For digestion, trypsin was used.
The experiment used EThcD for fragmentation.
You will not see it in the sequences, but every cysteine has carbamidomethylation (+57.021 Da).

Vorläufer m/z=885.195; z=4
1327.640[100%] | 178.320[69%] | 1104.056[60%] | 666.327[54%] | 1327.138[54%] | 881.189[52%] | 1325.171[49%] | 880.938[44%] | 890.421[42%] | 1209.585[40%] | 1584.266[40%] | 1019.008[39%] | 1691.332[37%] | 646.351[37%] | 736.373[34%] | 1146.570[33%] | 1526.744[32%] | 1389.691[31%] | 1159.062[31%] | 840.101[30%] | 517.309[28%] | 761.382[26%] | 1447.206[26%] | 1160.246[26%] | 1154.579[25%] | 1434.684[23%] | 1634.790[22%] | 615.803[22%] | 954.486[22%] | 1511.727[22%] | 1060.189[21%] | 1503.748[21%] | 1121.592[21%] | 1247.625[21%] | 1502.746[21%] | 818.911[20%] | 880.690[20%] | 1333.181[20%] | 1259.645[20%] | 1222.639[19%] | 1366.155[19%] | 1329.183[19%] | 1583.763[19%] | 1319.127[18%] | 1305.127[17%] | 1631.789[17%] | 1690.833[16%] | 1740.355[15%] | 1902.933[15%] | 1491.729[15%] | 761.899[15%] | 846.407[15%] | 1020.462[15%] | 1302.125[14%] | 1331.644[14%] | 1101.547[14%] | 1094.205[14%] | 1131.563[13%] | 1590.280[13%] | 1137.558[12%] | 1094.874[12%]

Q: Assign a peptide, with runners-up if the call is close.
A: ELTREEEFPVTPGEATVDLADTQGQHLANTLR (confidence 0.99)

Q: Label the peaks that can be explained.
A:
- 1104.056: y21²⁺
- 736.373: y21³⁺
- 1154.579: y22²⁺
- 1121.592: z10
- 1222.639: z11
- 818.911: z15²⁺
- 954.486: z18²⁺
- 1019.008: z19²⁺
- 1146.570: z22²⁺
- 1447.206: z27²⁺
- 1511.727: z28²⁺
- 1060.189: z29³⁺
- 1131.563: z31³⁺
- 615.803: b10²⁺
- 1331.644: b11
- 666.327: b11²⁺
- 517.309: c4
- 646.351: c5
- 1247.625: c10
- 1502.746: c13
- 1631.789: c14
- 1902.933: c17
- 1101.547: c20²⁺
- 1159.062: c21²⁺
- 1209.585: c22²⁺
- 1302.125: c24²⁺
- 1366.155: c25²⁺
- 1434.684: c26²⁺
- 1526.744: c28²⁺
- 1583.763: c29²⁺
- 1690.833: c31²⁺
- 880.690: parent-H2O⁴⁺
- 880.938: parent-NH3⁴⁺
- 881.189: parent-NH3⁴⁺+i
- 1503.748: c13+i
- 1584.266: c29²⁺+i
- 1691.332: c31²⁺+i

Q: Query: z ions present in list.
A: z10, z11, z15, z18, z19, z22, z27, z28, z29 and z31.

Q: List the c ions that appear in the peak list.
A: c4, c5, c10, c13, c14, c17, c20, c21, c22, c24, c25, c26, c28, c29 and c31.

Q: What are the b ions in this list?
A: b10 and b11.